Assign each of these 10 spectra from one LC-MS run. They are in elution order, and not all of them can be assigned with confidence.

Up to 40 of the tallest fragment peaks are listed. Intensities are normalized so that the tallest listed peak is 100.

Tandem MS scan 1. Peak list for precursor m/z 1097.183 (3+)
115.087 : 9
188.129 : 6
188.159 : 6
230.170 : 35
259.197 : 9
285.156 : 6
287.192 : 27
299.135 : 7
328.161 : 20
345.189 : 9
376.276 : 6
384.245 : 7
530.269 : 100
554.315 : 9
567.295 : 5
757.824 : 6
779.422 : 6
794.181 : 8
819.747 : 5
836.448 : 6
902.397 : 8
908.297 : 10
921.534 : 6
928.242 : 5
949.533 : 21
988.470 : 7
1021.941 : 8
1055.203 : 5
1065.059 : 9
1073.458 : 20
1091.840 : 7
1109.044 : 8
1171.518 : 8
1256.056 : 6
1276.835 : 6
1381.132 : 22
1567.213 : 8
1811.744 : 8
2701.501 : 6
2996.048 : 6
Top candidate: [TMT6plex]-GPP[Oxidation]GPQGLP[Oxidation]GQP[Oxidation]GTAGEP[Oxidation]GRDGNP[Oxidation]GSDGQP[Oxidation]GR, probability 40%
Ions assigned: 230.170 is intact tag, 259.197 is a1, 287.192 is b1, 299.135 is internal P[Oxidation]GQ, 328.161 is y3-17, 345.189 is y3, 384.245 is b2, 530.269 is y5, 554.315 is b4, 779.422 is b6, 836.448 is b7, 902.397 is y9, 921.534 is a8, 949.533 is b8, 1021.941 is y21^2+, 1073.458 is y11, 1109.044 is b21^2+, 1256.056 is y26^2+

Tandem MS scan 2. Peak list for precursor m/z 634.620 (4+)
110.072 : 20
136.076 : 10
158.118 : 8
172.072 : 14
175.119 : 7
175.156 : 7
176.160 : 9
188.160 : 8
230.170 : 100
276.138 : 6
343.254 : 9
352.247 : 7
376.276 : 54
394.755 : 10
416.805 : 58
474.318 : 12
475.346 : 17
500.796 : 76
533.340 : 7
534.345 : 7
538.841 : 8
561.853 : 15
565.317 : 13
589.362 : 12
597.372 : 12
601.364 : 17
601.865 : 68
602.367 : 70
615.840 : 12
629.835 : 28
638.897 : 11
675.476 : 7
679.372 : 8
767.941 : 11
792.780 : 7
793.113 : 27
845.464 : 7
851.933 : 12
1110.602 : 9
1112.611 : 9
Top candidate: [TMT6plex]-GK[TMT6plex]SGPDEEVTEDK[TMT6plex]VK[TMT6plex] as its M+1 isotope, probability 99%
Monoisotopic mass: 2533.4411 Da
Protein: Ankyrin-3 (Ank3, G5E8K5)
Species: Mus musculus
Ions assigned: 230.170 is intact tag, 376.276 is y1, 394.755 is b4^2+, 416.805 is y3^2+, 474.318 is y4^2+, 475.346 is y2, 500.796 is b6^2+, 538.841 is y5^2+, 565.317 is b7^2+, 589.362 is y6^2+, 629.835 is b8^2+, 638.897 is y7^2+, 679.372 is b9^2+, 767.941 is y9^2+, 851.933 is b12^2+

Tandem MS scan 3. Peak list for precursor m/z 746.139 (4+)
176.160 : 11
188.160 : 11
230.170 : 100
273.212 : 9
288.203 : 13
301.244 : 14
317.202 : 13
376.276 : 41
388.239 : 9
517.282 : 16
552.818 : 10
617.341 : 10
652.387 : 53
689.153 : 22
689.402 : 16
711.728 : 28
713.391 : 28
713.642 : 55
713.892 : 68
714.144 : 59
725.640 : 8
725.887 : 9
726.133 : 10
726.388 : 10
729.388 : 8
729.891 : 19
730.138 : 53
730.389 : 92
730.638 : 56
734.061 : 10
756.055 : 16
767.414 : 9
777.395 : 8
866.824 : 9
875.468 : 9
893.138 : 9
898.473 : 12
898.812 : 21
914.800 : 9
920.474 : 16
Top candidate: [TMT6plex]-SAETEK[TMT6plex]EM[Oxidation]ANM[Dioxidation]K[TMT6plex]EDFEK[TMT6plex], probability 85%
Monoisotopic mass: 2980.5181 Da
Protein: Myosin-4 (Myh4, Q5SX39)
Species: Mus musculus
Ions assigned: 230.170 is intact tag, 317.202 is b1, 376.276 is y1, 388.239 is b2, 517.282 is b3, 552.818 is b6^2+, 617.341 is b7^2+, 652.387 is y3, 730.138 is precursor-64^4+, 730.389 is precursor-64^4+ iso1, 730.638 is precursor-64^4+ iso2, 767.414 is y4

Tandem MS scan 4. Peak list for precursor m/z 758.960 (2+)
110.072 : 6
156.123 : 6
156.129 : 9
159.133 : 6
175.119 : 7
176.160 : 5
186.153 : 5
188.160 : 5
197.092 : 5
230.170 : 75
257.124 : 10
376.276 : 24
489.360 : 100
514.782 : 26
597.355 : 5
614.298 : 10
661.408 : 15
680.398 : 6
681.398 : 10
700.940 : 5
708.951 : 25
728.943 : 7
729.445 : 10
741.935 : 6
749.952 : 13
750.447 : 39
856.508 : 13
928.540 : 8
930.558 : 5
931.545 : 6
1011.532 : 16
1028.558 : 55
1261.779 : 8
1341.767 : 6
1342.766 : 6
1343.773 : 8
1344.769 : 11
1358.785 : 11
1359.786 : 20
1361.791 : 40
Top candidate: [TMT6plex]-RK[Succinyl]LEGDLK[TMT6plex], probability 40%
Ions assigned: 230.170 is intact tag, 376.276 is y1, 489.360 is y2, 514.782 is b6^2+, 597.355 is b2-17, 661.408 is y4, 749.952 is precursor-18^2+, 750.447 is precursor-17^2+, 856.508 is b4, 1011.532 is b6-17, 1028.558 is b6

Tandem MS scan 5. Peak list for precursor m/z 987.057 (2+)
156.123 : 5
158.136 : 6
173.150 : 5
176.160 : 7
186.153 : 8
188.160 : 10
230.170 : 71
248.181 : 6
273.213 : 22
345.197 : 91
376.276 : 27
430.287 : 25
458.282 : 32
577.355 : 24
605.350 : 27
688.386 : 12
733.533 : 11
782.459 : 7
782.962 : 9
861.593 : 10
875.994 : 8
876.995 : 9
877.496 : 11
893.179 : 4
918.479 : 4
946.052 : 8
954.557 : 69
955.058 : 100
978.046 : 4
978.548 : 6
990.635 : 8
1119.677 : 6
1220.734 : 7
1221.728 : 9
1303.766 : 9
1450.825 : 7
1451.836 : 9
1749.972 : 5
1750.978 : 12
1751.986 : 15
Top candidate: [TMT6plex]-DIFM[Oxidation]TEEQK[TMT6plex]K[TMT6plex] as its M+1 isotope, probability 99%
Monoisotopic mass: 1971.0955 Da
Ions assigned: 230.170 is intact tag, 345.197 is b1, 376.276 is y1, 430.287 is a2, 458.282 is b2, 577.355 is a3, 605.350 is b3, 688.386 is b4-64, 733.533 is y2, 861.593 is y3, 918.479 is b6-64, 954.557 is precursor-64^2+, 955.058 is precursor-64^2+ iso1, 978.046 is precursor-17^2+, 978.548 is precursor-17^2+ iso1, 990.635 is y4, 1119.677 is y5, 1220.734 is y6, 1221.728 is y6 iso1, 1303.766 is y7-64, 1450.825 is y8-64, 1451.836 is y8-64 iso1

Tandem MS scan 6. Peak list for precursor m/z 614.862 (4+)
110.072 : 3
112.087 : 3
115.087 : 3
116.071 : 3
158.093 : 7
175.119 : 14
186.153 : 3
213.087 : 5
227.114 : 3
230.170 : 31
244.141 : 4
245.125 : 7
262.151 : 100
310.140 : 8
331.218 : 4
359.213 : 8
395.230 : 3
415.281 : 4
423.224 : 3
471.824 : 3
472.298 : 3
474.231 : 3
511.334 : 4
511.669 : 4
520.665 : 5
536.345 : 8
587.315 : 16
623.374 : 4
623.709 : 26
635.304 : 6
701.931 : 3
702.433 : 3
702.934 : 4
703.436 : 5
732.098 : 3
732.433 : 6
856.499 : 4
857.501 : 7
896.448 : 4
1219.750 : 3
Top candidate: [TMT6plex]-EIK[TMT6plex]LEMK[TMT6plex]PPDIPDSR as its M+1 isotope, probability 99%
Monoisotopic mass: 2454.4125 Da
Protein: Titin (Ttn, A2ASS6)
Species: Mus musculus
Ions assigned: 112.087 is immonium R-17, 158.093 is y1-17, 175.119 is y1, 213.087 is internal PD, 230.170 is intact tag, 244.141 is y2-18, 245.125 is y2-17, 262.151 is y2, 310.140 is internal PPD, 331.218 is a1, 359.213 is b1, 415.281 is b3^2+, 423.224 is internal PPDI, 471.824 is b4^2+, 472.298 is b2, 474.231 is y4, 520.665 is b7^3+, 536.345 is b5^2+, 587.315 is y5, 623.709 is b10^3+, 635.304 is internal PPDIPD, 732.098 is b13^3+, 732.433 is b13^3+ iso1, 896.448 is y8

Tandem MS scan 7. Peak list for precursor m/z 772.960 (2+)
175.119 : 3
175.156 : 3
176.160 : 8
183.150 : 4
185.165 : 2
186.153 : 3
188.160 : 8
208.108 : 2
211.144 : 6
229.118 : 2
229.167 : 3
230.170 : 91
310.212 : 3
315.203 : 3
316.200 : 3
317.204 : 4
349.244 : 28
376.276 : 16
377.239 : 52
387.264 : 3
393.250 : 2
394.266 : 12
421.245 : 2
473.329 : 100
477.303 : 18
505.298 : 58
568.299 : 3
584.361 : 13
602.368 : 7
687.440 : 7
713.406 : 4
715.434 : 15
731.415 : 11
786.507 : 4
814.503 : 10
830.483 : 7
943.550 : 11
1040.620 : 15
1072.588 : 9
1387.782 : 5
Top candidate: [TMT6plex]-FQPLVEEPK[TMT6plex], probability 99%
Monoisotopic mass: 1543.9016 Da
Protein: Albumin (Alb, P07724)
Species: Mus musculus
Ions assigned: 183.150 is internal PL-28, 211.144 is internal PL, 229.118 is internal VE, 230.170 is intact tag, 310.212 is internal PLV, 349.244 is a1, 376.276 is y1, 377.239 is b1, 473.329 is y2, 477.303 is a2, 505.298 is b2, 568.299 is internal PLVEE, 584.361 is y3-18, 602.368 is y3, 687.440 is a4, 713.406 is y4-18, 715.434 is b4, 731.415 is y4, 786.507 is a5, 814.503 is b5, 830.483 is y5, 943.550 is b6, 1040.620 is y7, 1072.588 is b7

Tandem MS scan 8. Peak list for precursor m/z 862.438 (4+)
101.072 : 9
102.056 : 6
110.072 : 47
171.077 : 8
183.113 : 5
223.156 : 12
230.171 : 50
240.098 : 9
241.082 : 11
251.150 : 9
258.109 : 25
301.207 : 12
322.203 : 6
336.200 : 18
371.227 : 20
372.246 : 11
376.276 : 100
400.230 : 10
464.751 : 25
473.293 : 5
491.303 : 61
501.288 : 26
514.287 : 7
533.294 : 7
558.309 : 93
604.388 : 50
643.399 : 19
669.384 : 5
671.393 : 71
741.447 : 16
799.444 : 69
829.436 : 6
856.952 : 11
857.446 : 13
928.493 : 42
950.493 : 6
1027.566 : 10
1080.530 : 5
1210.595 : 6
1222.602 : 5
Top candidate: [TMT6plex]-AAEGIQEVSTAC[Carbamidomethyl]TWN[Deamidated]GRPC[Carbamidomethyl]SLSVHIDK[TMT6plex] as its M+1 isotope, probability 90%
Monoisotopic mass: 3444.7172 Da
Protein: Alpha-1-syntrophin (Snta1, Q61234)
Species: Mus musculus
Ions assigned: 101.072 is immonium Q, 102.056 is immonium E, 110.072 is immonium H, 223.156 is internal HI-28, 230.171 is intact tag, 240.098 is internal QE-18, 251.150 is internal HI, 258.109 is internal QE, 301.207 is b1, 371.227 is y4^2+, 372.246 is b2, 376.276 is y1, 473.293 is a3, 491.303 is y2, 501.288 is b3, 514.287 is y11^3+, 533.294 is y12^3+, 558.309 is b4, 604.388 is y3, 643.399 is a5, 671.393 is b5, 741.447 is y4, 856.952 is y13^2+, 928.493 is b7, 1027.566 is b8, 1080.530 is y16^2+

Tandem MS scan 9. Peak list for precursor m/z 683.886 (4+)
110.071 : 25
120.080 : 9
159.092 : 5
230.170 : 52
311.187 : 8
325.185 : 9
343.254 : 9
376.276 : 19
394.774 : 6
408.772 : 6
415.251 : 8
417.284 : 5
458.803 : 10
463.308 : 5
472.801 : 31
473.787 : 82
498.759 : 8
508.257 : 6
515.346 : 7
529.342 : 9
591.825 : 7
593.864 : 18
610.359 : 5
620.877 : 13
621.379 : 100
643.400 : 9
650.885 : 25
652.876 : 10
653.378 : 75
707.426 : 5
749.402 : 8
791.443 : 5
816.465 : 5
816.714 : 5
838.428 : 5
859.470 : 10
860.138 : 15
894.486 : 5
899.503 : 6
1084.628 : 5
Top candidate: [TMT6plex]-K[TMT6plex]AGTQIENIEEDFRN[Ammonia-loss]GLK[TMT6plex], probability 70%
Ions assigned: 120.080 is immonium F, 230.170 is intact tag, 376.276 is y1, 408.772 is b4^2+, 472.801 is b5^2+, 473.787 is y6^2+, 529.342 is b6^2+, 593.864 is b7^2+, 643.400 is y4, 650.885 is b8^2+, 707.426 is b9^2+, 838.428 is y12^2+

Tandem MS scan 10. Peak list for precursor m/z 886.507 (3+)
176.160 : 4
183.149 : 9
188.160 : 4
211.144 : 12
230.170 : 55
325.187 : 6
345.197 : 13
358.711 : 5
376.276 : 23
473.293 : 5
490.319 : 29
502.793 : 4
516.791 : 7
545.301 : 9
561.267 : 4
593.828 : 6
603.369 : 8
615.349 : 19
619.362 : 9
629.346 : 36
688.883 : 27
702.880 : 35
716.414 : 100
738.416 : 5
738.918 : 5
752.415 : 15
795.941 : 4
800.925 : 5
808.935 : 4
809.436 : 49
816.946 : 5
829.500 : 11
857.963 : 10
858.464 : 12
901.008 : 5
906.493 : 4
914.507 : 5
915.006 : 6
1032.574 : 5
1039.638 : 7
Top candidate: [TMT6plex]-DSENK[TMT6plex]GPAFVNPLIPENK[TMT6plex] as its M+1 isotope, probability 99%
Monoisotopic mass: 2655.4841 Da
Protein: Acyl-coenzyme A thioesterase 9, mitochondrial (Acot9, Q9R0X4)
Species: Mus musculus
Ions assigned: 183.149 is internal PL-28, 211.144 is internal PL, 230.170 is intact tag, 325.187 is internal NPL, 345.197 is b1, 358.711 is y4^2+, 376.276 is y1, 473.293 is y2-17, 490.319 is y2, 516.791 is b5^2+, 545.301 is b6^2+, 561.267 is b3, 593.828 is b7^2+, 619.362 is y3, 629.346 is b8^2+, 702.880 is b9^2+, 716.414 is y4, 752.415 is b10^2+, 800.925 is b11-17^2+, 809.436 is b11^2+, 829.500 is y5, 857.963 is b12^2+, 858.464 is b12^2+ iso1, 914.507 is b13^2+, 915.006 is b13^2+ iso1, 1032.574 is b5, 1039.638 is y7

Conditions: The sample derives from Mus musculus. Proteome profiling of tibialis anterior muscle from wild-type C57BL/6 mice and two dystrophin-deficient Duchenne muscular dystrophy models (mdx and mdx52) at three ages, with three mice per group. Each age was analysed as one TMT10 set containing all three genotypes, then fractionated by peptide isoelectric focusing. Digested with trypsin. Fragment spectra were generated by HCD and measured on Q Exactive.